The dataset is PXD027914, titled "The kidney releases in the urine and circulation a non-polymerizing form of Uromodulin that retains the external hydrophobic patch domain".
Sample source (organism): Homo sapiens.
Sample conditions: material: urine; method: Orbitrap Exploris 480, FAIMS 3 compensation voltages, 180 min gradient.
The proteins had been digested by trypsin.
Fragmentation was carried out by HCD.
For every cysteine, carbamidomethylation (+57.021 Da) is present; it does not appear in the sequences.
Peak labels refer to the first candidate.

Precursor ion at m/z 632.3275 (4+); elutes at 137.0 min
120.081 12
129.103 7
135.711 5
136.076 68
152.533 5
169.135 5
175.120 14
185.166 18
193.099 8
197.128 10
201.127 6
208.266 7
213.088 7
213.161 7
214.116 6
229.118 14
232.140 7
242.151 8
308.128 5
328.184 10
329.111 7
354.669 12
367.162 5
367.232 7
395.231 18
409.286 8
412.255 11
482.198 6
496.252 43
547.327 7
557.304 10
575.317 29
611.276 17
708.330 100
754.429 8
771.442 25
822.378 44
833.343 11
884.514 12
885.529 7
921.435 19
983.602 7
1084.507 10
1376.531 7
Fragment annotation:
  175.120 y1
  232.140 y2
  496.252 y4
  611.276 y5
  708.330 y6
  354.669 y6(2+)
  822.378 y7
  921.435 y8
  1084.507 y9
  242.151 b2
  412.255 b4
  575.317 b5
  771.442 b7
  884.514 b8
  983.602 b9
  395.231 b4-NH3
  557.304 b5-H2O
  547.327 a5
  169.135 int(PV-CO)
  185.166 int(VL-CO)
  197.128 int(PV)
  213.088 int(PN(deam))
  213.161 int(VL)
  229.118 int(ID)
  328.184 int(VID)
  136.076 imm. Y
Rank 1: QIGLYPVLVIDSSGYVNPN(deam)YTGR
Confidence: 0.99
Molecular formula: C115H176N28O36
Monoisotopic mass: 2525.2802 Da
Precursor error: +0.3 ppm
Explained intensity: 81%
Backbone bonds with an ion: 14 of 22
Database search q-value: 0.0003
Protein's organism: Homo sapiens
Precursor neutral mass: 2525.281 Da
Order taken from the database: Q1-I2, G3-L4, P6-V7, I10-G14, Y20-T21